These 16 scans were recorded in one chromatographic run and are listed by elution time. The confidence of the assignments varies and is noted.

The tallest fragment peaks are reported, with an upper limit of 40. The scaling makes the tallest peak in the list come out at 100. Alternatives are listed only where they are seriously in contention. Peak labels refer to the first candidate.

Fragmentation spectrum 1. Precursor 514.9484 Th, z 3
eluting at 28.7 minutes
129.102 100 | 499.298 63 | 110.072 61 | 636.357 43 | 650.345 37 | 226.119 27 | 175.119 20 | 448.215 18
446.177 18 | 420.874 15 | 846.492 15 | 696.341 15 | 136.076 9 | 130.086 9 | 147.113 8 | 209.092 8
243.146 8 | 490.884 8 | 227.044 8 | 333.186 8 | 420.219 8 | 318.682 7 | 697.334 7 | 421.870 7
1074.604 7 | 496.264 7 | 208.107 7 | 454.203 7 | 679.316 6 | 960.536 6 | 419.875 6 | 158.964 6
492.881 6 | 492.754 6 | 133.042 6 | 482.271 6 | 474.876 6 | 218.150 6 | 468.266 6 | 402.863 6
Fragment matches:
m/z 175.119: y1 +R
m/z 499.298: y4 +PNL
m/z 636.357: y5 +H
m/z 318.682: y5 2+
m/z 846.492: y7 +PI
m/z 960.536: y8 +N
m/z 650.345: y11 2+ +PQN
m/z 243.146: b2 +KN
m/z 696.341: b6
m/z 482.271: y4-NH3
m/z 226.119: b2-NH3
m/z 679.316: b6-NH3
m/z 454.203: internal-NPQN
m/z 110.072: immonium H
ID: KNPQNNPIHPNLR with an M+1 precursor (confidence 99%)
Theoretical neutral mass: 1540.8223 Da; Explained intensity: 51%; Bonds covered: 6 of 12; Species: Felis catus

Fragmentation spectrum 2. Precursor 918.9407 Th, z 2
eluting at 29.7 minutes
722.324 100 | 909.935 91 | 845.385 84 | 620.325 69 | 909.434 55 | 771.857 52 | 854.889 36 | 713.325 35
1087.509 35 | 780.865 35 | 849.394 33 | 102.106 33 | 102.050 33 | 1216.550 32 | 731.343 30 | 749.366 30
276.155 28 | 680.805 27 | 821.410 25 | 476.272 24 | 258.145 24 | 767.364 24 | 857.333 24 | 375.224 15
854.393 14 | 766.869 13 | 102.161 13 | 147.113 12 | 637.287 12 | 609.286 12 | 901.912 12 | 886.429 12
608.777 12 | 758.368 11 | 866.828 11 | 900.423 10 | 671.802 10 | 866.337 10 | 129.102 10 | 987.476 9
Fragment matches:
m/z 147.113: y1 +K
m/z 276.155: y2 +E
m/z 375.224: y3 +V
m/z 476.272: y4 +T
m/z 620.325: y6 +GS
m/z 749.366: y7 +E
m/z 886.429: y8 +H
m/z 987.476: y9 +T
m/z 849.394: b7
m/z 1087.509: b9 +TH
m/z 1216.550: b10 +E
m/z 608.777: b10 2+
m/z 637.287: b11 2+ +G
m/z 680.805: b12 2+ +S
m/z 780.865: b14 2+ +TV
m/z 845.385: b15 2+ +E
m/z 129.102: y1-H2O
m/z 258.145: y2-H2O
m/z 671.802: b12-H2O 2+
m/z 722.324: b13-H2O 2+
m/z 771.857: b14-H2O 2+
m/z 821.410: a7
m/z 909.434: p-H2O 2+
m/z 909.935: p-NH3 2+
ID: GRFTC[+57.0215]QVTHEGSTVEK with an M+1 precursor (confidence 99%)
Theoretical neutral mass: 1834.8632 Da; Explained intensity: 72%; Bonds covered: 9 of 15

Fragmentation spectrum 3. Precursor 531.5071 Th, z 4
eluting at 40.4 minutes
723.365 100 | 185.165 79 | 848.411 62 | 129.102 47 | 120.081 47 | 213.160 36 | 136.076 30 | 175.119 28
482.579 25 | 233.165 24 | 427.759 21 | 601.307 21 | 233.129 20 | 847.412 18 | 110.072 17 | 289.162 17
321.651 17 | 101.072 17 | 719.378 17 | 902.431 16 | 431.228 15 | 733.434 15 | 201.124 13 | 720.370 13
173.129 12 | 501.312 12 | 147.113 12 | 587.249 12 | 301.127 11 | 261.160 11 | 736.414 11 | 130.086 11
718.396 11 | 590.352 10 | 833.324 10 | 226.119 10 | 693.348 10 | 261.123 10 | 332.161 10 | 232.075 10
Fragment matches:
m/z 147.113: y1 +K
m/z 590.352: y5
m/z 718.396: y6 +Q
m/z 501.312: y9 2+ +ALV
m/z 587.249: b6
m/z 833.324: b8 +MD
m/z 129.102: y1-H2O
m/z 130.086: y1-NH3
m/z 101.072: immonium Q
ID: GNRGDSMDQC[+57.0215]ALVQSIKDK with an M+1 precursor (confidence 90%)
Theoretical neutral mass: 2120.9943 Da; Explained intensity: 16%; Bonds covered: 6 of 18; Species: Felis catus

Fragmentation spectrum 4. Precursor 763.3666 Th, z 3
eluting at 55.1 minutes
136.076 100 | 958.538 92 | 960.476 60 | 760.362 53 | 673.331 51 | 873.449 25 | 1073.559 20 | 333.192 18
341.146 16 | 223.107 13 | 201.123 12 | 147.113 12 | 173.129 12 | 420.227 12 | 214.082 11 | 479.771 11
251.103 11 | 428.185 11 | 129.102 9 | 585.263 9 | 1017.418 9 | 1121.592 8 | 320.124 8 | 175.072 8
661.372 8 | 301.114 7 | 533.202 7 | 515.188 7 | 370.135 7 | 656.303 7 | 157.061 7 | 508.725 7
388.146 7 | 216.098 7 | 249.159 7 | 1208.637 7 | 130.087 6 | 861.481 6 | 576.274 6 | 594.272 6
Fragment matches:
m/z 147.113: y1 +K
m/z 333.192: y2 +W
m/z 576.274: y4 +NE
m/z 673.331: y5 +P
m/z 760.362: y6 +S
m/z 873.449: y7 +L
m/z 960.476: y8 +S
m/z 1073.559: y9 +L
m/z 216.098: b2 +QS
m/z 129.102: y1-H2O
m/z 130.087: y1-NH3
m/z 223.107: y3-NH3 2+
m/z 656.303: y5-NH3
m/z 157.061: internal-SS-H2O
m/z 173.129: internal-LS-CO
m/z 175.072: internal-SS
m/z 201.123: internal-LS
m/z 251.103: internal-SY
m/z 341.146: internal-PNE
m/z 136.076: immonium Y
ID: QSNN[+0.9840]KYAASSYLSLSPNEWK (confidence 40%); or QSN[+0.9840]NKYAASSYLSLSPNEWK (confidence 40%); or other (confidence 20%)
The doubt is over which residue is modified.

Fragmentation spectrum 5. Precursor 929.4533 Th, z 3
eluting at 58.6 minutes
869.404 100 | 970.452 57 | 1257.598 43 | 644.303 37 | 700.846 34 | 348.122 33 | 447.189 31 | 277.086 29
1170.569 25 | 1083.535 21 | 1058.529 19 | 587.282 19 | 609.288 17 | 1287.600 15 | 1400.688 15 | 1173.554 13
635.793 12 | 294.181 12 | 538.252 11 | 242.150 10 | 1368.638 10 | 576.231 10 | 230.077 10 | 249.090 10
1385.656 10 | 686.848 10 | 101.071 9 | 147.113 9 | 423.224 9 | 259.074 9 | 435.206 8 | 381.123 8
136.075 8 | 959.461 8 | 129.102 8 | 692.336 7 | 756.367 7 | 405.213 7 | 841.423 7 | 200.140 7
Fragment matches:
m/z 147.113: y1 +K
m/z 294.181: y2 +F
m/z 423.224: y3 +E
m/z 538.252: y4 +D
m/z 609.288: y5 +A
m/z 869.404: y7 +PY
m/z 435.206: y7 2+
m/z 970.452: y8 +T
m/z 1083.535: y9 +L
m/z 1170.569: y10 +S
m/z 1257.598: y11 +S
m/z 1385.656: y12 +Q
m/z 277.086: b2 +M[+15.9949]E
m/z 348.122: b3 +A
m/z 447.189: b4 +V
m/z 959.461: b8
m/z 1058.529: b9 +V
m/z 1173.554: b10 +D
m/z 587.282: b10 2+
m/z 1287.600: b11 +N
m/z 644.303: b11 2+
m/z 1400.688: b12 +L
m/z 700.846: b12 2+
m/z 129.102: y1-H2O
m/z 405.213: y3-H2O
m/z 1368.638: y12-NH3
m/z 259.074: b2-H2O
m/z 635.793: b11-NH3 2+
m/z 692.336: b12-NH3 2+
m/z 756.367: b13-NH3 2+
m/z 249.090: a2
m/z 230.077: internal-DN
m/z 242.150: internal-LQ
m/z 576.231: internal-PYADE
m/z 101.071: immonium Q
m/z 136.075: immonium Y
ID: M[+15.9949]EAVLRENVDNLQSSLTPYADEFK with an M+1 precursor (confidence 99%)
Theoretical neutral mass: 2784.3276 Da; Explained intensity: 96%; Bonds covered: 18 of 23; Species: Felis catus

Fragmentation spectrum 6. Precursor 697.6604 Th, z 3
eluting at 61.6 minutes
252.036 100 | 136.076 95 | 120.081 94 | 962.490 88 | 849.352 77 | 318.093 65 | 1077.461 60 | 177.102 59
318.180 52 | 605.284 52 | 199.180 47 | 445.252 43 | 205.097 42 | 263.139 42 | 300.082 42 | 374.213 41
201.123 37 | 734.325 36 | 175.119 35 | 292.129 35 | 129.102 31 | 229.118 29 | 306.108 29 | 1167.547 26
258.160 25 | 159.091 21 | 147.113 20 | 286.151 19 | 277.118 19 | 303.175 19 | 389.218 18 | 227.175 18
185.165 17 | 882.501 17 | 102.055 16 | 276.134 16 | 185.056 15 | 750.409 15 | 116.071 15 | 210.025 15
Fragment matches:
m/z 175.119: y1 +R
m/z 303.175: y2 +Q
m/z 374.213: y3 +A
m/z 445.252: y4 +A
m/z 605.284: y5 +C[+57.0215]
m/z 734.325: y6 +E
m/z 849.352: y7 +D
m/z 1077.461: y9 +DL
m/z 205.097: b2 +GF
m/z 318.180: b3 +L
m/z 389.218: b4 +A
m/z 286.151: y2-NH3
m/z 177.102: a2
m/z 201.123: internal-DL-CO
m/z 229.118: internal-DL
m/z 292.129: internal-YQ
m/z 102.055: immonium E
m/z 120.081: immonium F
m/z 136.076: immonium Y
ID: GFLAYYQAVDLDEC[+57.0215]AAQR with an M+1 precursor (confidence 99%)
Theoretical neutral mass: 2088.9575 Da; Explained intensity: 56%; Bonds covered: 11 of 17; Species: Felis catus

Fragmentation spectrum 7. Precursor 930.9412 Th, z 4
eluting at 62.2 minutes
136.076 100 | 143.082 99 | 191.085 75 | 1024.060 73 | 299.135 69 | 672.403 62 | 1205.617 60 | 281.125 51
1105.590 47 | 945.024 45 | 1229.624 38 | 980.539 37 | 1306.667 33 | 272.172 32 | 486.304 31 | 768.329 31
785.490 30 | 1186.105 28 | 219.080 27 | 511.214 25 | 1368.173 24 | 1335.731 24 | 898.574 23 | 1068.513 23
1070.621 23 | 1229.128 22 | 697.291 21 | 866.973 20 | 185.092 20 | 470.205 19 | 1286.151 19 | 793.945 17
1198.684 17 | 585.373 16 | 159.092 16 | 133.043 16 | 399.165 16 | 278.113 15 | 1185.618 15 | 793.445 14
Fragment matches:
m/z 272.172: y2 +PR
m/z 486.304: y4 +TI
m/z 585.373: y5 +V
m/z 672.403: y6 +S
m/z 785.490: y7 +L
m/z 898.574: y8 +I
m/z 1070.621: y10 +GD
m/z 1198.684: y11 +Q
m/z 1335.731: y12 +H
m/z 793.445: y14 2+ +HL
m/z 866.973: y15 2+ +F
m/z 945.024: y17 2+ +GV
m/z 980.539: y18 2+ +A
m/z 1024.060: y19 2+ +S
m/z 1105.590: y20 2+ +Y
m/z 1185.618: y21 2+ +C[+57.0215]
m/z 1229.128: y22 2+ +S
m/z 1286.151: y23 2+ +N
m/z 1068.513: y28 3+
m/z 219.080: b2 +SM
m/z 191.085: a2
m/z 185.092: internal-PS
m/z 278.113: internal-YN
m/z 281.125: internal-PSN-H2O
m/z 299.135: internal-PSN
m/z 399.165: internal-PDW
m/z 470.205: internal-PDWA
m/z 511.214: internal-PSNPD
m/z 697.291: internal-PSNPDW
m/z 133.043: immonium C(cam)
m/z 136.076: immonium Y
m/z 159.092: immonium W
m/z 793.945: y14 2+ isotope
m/z 1229.624: y22 2+ isotope
ID: SMPSNPDWAYNSC[+57.0215]YSAGVFHLHQGDILSVTIPR with an M+1 precursor (confidence 98%)
Theoretical neutral mass: 3718.7297 Da; Explained intensity: 80%; Bonds covered: 20 of 32

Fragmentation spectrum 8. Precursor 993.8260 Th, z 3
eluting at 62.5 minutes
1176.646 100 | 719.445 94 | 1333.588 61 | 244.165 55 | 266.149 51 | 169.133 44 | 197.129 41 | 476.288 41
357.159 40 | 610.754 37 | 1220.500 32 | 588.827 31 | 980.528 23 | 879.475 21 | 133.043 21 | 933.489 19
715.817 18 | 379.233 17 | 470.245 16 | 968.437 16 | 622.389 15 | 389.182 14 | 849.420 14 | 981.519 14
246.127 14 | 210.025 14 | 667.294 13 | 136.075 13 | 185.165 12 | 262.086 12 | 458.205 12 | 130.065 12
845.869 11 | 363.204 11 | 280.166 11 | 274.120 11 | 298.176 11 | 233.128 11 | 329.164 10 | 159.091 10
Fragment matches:
m/z 244.165: y2 +PK
m/z 622.389: y6
m/z 719.445: y7 +P
m/z 879.475: y8 +C[+57.0215]
m/z 980.528: y9 +T
m/z 1176.646: y11 +PV
m/z 588.827: y11 2+
m/z 262.086: b2 +C[+57.0215]T
m/z 1220.500: b10
m/z 610.754: b10 2+
m/z 1333.588: b11 +L
m/z 667.294: b11 2+
m/z 715.817: b12 2+ +P
m/z 133.043: a1
m/z 169.133: internal-PV-CO
m/z 197.129: internal-PV
m/z 266.149: internal-PPA
m/z 274.120: internal-WS
m/z 280.166: internal-PVT-H2O
m/z 298.176: internal-PVT
m/z 357.159: internal-PVC[+57.0215]
m/z 363.204: internal-PPPA
m/z 379.233: internal-PPAI
m/z 458.205: internal-PVTC[+57.0215]
m/z 470.245: internal-LPVC[+57.0215]
m/z 476.288: internal-PPPAI
m/z 159.091: immonium W
ID: C[+57.0215]TEEGRWSVDLPVC[+57.0215]LPVTC[+57.0215]PPPAIPK with an M+1 precursor (confidence 90%)
Theoretical neutral mass: 2977.4500 Da; Explained intensity: 83%; Bonds covered: 10 of 25; Species: Felis catus

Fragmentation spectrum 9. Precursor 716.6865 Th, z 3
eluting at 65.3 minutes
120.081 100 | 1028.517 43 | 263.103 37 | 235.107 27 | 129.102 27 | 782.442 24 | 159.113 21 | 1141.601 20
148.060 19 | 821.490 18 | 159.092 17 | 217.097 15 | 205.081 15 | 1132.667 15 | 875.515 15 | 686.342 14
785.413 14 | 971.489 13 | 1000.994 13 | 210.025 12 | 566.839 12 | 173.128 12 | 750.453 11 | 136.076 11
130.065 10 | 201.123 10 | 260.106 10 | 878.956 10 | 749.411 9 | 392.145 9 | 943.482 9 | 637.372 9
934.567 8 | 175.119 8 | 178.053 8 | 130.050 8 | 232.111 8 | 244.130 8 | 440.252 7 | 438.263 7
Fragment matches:
m/z 148.060: y1 +E
m/z 205.081: y2 +G
m/z 686.342: y6
m/z 785.413: y7 +V
m/z 971.489: y8 +W
m/z 1028.517: y9 +G
m/z 1141.601: y10 +L
m/z 749.411: y13 2+ +LDK
m/z 878.956: y15 2+ +C[+57.0215]V
m/z 943.482: y16 2+ +E
m/z 263.103: b2 +FD
m/z 392.145: b3 +E
m/z 1000.994: b17 2+
m/z 130.050: y1-H2O
m/z 235.107: a2
m/z 232.111: internal-C[+57.0215]V-CO
m/z 244.130: internal-DK
m/z 260.106: internal-C[+57.0215]V
m/z 120.081: immonium F
m/z 159.092: immonium W
ID: FDEC[+57.0215]VLDKLGWVRPDLGE (confidence 99%)
Theoretical neutral mass: 2147.0357 Da; Precursor mass error: +0.9 ppm; Explained intensity: 61%; Bonds covered: 10 of 17; Species: Felis catus

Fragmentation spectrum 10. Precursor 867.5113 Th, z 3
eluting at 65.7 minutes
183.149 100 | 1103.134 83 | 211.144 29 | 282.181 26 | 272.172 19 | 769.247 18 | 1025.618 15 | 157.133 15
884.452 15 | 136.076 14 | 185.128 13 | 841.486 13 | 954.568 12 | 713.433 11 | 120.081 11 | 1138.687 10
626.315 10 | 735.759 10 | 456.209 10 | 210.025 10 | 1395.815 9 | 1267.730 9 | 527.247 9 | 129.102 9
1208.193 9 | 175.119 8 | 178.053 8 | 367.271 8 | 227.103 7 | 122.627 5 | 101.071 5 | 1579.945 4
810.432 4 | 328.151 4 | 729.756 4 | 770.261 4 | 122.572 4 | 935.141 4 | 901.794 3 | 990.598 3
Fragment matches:
m/z 175.119: y1 +R
m/z 272.172: y2 +P
m/z 713.433: y6
m/z 841.486: y7 +Q
m/z 954.568: y8 +I
m/z 1025.618: y9 +A
m/z 1138.687: y10 +I
m/z 1267.730: y11 +E
m/z 1395.815: y12 +K
m/z 1579.945: y14 +AI
m/z 1103.134: y20 2+
m/z 1208.193: y22 2+ +PI
m/z 185.128: b2 +LA
m/z 282.181: b3 +P
m/z 157.133: a2
m/z 183.149: internal-PI-CO
m/z 211.144: internal-PI
m/z 227.103: internal-PE
m/z 328.151: internal-PET
m/z 456.209: internal-PETQ
m/z 527.247: internal-PETQA
m/z 626.315: internal-PETQAV
m/z 101.071: immonium Q
ID: LAPIPETQAVAIKEIAIQTNLLPR with an M+1 precursor (confidence 99%)
Theoretical neutral mass: 2598.5109 Da; Explained intensity: 76%; Bonds covered: 13 of 23; Species: Felis catus

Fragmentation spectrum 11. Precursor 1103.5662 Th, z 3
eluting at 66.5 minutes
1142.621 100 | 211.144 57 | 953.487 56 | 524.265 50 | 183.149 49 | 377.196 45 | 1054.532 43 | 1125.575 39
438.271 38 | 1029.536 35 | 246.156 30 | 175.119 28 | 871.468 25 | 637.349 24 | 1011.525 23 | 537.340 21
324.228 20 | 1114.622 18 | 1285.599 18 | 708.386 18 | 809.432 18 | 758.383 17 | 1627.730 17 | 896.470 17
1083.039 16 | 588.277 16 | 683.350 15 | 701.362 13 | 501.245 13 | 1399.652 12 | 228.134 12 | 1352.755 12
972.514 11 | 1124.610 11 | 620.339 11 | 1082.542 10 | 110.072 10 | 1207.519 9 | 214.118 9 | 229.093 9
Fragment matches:
m/z 175.119: y1 +R
m/z 246.156: y2 +A
m/z 377.196: y3 +M
m/z 524.265: y4 +F
m/z 637.349: y5 +L
m/z 708.386: y6 +A
m/z 809.432: y7 +T
m/z 896.470: y8 +S
m/z 953.487: y9 +G
m/z 1054.532: y10 +T
m/z 1125.575: y11 +A
m/z 1285.599: y12 +C[+57.0215]
m/z 1399.652: y13 +N
m/z 1627.730: y15 +NN
m/z 1082.542: y20 2+
m/z 501.245: b4
m/z 588.277: b5 +S
m/z 701.362: b6 +L
m/z 758.383: b7 +G
m/z 871.468: b8 +L
m/z 972.514: b9 +T
m/z 1029.536: b10 +G
m/z 1142.621: b11 +I
m/z 620.339: b12 2+ +P
m/z 1352.755: b13 +I
m/z 683.350: b6-H2O
m/z 1011.525: b10-H2O
m/z 1124.610: b11-H2O
m/z 1114.622: a11
m/z 183.149: internal-IP-CO
m/z 211.144: internal-IP
m/z 214.118: internal-NV
m/z 228.134: internal-IN
m/z 229.093: internal-NN
m/z 324.228: internal-IPI
m/z 438.271: internal-PIIN
m/z 537.340: internal-PIINV
m/z 110.072: immonium H
m/z 1083.039: y20 2+ isotope
ID: SIYHSLGLTGIPIINVNNNC[+57.0215]ATGSTALFMAR with an M+3 precursor (confidence 98%)
Theoretical neutral mass: 3304.6697 Da; Explained intensity: 99%; Bonds covered: 24 of 30; Species: Felis catus

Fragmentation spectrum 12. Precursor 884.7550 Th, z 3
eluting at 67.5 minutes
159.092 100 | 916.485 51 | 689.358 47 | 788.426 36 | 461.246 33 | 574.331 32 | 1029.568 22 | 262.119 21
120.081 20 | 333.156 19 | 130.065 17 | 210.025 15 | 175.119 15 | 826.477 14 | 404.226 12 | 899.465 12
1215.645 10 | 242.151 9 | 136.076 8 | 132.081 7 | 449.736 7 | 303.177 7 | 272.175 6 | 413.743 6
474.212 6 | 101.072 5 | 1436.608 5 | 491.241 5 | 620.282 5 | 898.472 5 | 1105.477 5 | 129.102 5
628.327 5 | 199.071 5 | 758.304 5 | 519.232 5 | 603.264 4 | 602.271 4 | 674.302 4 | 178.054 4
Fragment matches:
m/z 175.119: y1 +R
m/z 303.177: y2 +Q
m/z 404.226: y3 +T
m/z 461.246: y4 +G
m/z 574.331: y5 +L
m/z 689.358: y6 +D
m/z 788.426: y7 +V
m/z 916.485: y8 +Q
m/z 1029.568: y9 +L
m/z 1215.645: y10 +W
m/z 262.119: b2 +FN
m/z 333.156: b3 +A
m/z 519.232: b4 +W
m/z 620.282: b5 +T
m/z 1436.608: b13
m/z 898.472: y8-H2O
m/z 899.465: y8-NH3
m/z 449.736: y8-H2O 2+
m/z 602.271: b5-H2O
m/z 491.241: a4
m/z 242.151: internal-LQ
m/z 101.072: immonium Q
m/z 120.081: immonium F
m/z 159.092: immonium W
ID: FNAWTAQTNDASEWLQVDLGTQR with an M+1 precursor (confidence 99%)
Theoretical neutral mass: 2650.2412 Da; Explained intensity: 81%; Bonds covered: 14 of 22; Species: Felis catus

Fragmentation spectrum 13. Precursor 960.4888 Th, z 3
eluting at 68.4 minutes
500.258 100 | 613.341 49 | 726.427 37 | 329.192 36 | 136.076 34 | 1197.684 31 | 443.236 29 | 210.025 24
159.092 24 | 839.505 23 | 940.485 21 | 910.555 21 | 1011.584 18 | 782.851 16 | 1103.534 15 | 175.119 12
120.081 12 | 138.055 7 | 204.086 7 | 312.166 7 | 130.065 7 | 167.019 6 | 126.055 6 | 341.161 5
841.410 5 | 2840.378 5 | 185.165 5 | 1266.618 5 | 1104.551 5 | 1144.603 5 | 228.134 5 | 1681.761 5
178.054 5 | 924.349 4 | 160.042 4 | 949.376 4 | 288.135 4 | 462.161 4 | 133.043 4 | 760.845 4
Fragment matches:
m/z 175.119: y1 +R
m/z 329.192: y3 +PG
m/z 443.236: y4 +N
m/z 500.258: y5 +G
m/z 613.341: y6 +L
m/z 726.427: y7 +L
m/z 839.505: y8 +L
m/z 910.555: y9 +A
m/z 1011.584: y10 +T
m/z 1197.684: y11 +W
m/z 841.410: b8
m/z 940.485: b9 +V
m/z 1103.534: b10 +Y
m/z 1266.618: b11 +Y
m/z 1681.761: b15
m/z 312.166: y3-NH3
m/z 782.851: b14-H2O 2+
m/z 288.135: internal-WT
m/z 136.076: immonium Y
m/z 159.092: immonium W
ID: GGALRQEEVYYDNSVWTALLLGNPGR with an M+1 precursor (confidence 99%)
Theoretical neutral mass: 2877.4410 Da; Explained intensity: 79%; Bonds covered: 14 of 25; Species: Felis catus

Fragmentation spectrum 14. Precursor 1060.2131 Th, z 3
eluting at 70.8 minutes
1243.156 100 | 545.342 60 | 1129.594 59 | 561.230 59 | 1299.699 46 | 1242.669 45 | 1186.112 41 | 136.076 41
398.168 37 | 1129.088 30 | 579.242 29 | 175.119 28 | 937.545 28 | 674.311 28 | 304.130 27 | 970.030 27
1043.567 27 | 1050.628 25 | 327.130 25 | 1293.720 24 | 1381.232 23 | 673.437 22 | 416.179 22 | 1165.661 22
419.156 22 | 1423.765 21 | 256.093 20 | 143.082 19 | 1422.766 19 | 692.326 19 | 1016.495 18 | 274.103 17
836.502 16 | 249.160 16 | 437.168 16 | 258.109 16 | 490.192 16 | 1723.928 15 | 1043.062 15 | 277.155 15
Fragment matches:
m/z 175.119: y1 +R
m/z 545.342: y5
m/z 673.437: y6 +K
m/z 836.502: y7 +Y
m/z 937.545: y8 +T
m/z 1050.628: y9 +I
m/z 1165.661: y10 +D
m/z 1293.720: y11 +Q
m/z 1422.766: y12 +E
m/z 1723.928: y15 +STL
m/z 1043.062: y18 2+ +FTL
m/z 1129.088: y20 2+ +GD
m/z 1186.112: y21 2+ +N
m/z 143.082: b2 +AA
m/z 258.109: b3 +D
m/z 416.179: b5 +GT
m/z 579.242: b6 +Y
m/z 692.326: b7 +I
m/z 398.168: b5-H2O
m/z 561.230: b6-H2O
m/z 674.311: b7-H2O
m/z 249.160: internal-YI-CO
m/z 256.093: internal-DGT-H2O
m/z 274.103: internal-DGT
m/z 277.155: internal-YI
m/z 437.168: internal-DGTY
m/z 136.076: immonium Y
m/z 1043.567: y18 2+ isotope
m/z 1129.594: y20 2+ isotope
m/z 1423.765: y12 isotope
ID: AADGTYILNGDFTLSTLEQDITYKGTVLR with an M+3 precursor (confidence 95%)
Theoretical neutral mass: 3174.6085 Da; Explained intensity: 70%; Bonds covered: 18 of 28; Species: Felis catus

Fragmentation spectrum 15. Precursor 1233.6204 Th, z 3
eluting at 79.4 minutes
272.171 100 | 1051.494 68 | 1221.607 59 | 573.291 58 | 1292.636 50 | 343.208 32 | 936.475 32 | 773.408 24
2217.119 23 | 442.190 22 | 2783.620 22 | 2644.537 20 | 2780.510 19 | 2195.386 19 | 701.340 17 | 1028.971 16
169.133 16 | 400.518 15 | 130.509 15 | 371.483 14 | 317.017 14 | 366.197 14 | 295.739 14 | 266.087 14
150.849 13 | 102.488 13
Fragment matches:
m/z 272.171: y2 +PR
m/z 343.208: y3 +A
m/z 773.408: y7
m/z 936.475: y8 +Y
m/z 1051.494: y9 +D
m/z 1221.607: y11 +GI
m/z 1292.636: y12 +A
m/z 573.291: b6
m/z 701.340: b7 +Q
m/z 442.190: b5-H2O
ID: SVASDLQPYLQTLPVTTEIDSFAGIDYSLTEAPR with an M+1 precursor (confidence 85%); or other (confidence 15%)
Theoretical neutral mass: 3696.8411 Da; Explained intensity: 64%; Bonds covered: 9 of 33; Species: Felis catus

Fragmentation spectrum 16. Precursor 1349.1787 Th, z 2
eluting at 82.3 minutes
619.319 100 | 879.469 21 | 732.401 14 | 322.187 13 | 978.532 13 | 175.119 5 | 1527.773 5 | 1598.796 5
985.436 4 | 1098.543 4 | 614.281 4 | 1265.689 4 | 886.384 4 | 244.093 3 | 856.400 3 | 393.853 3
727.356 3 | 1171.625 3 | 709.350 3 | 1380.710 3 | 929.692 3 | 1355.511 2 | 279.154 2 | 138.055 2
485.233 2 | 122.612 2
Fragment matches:
m/z 175.119: y1 +R
m/z 322.187: y2 +F
m/z 619.319: y5 +PAE
m/z 732.401: y6 +I
m/z 879.469: y7 +F
m/z 978.532: y8 +V
m/z 1265.689: y11 +SSL
m/z 1380.710: y12 +D
m/z 1527.773: y13 +F
m/z 1598.796: y14 +A
m/z 485.233: b5
m/z 614.281: b6 +E
m/z 727.356: b7 +L
m/z 856.400: b8 +E
m/z 985.436: b9 +E
m/z 1098.543: b10 +I
m/z 709.350: b7-H2O
m/z 244.093: internal-DQ
ID: VADQAELEEIAFDSSLVFIPAEFR with an M+1 precursor (confidence 99%)
Theoretical neutral mass: 2695.3381 Da; Explained intensity: 91%; Bonds covered: 15 of 23; Species: Felis catus

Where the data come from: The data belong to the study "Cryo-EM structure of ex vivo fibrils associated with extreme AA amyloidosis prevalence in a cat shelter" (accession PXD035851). The biological source of the sample is Felis catus. AA amyloid fibrils were extracted post-mortem from the kidney of a domestic short hair cat that died of renal failure in a shelter with high AA amyloidosis prevalence. The fibril extract was analysed by cryo-EM for structure and by LC-MS/MS to identify the fibril protein (serum amyloid A). There is a single proteomics run and no comparison groups. Conditions of this sample: strain: domestic short hair; material: kidney; health: AA amyloidosis with renal failure; setting: animal shelter. The digest was prepared with trypsin. Precursors were fragmented using HCD; instrument: Q Exactive.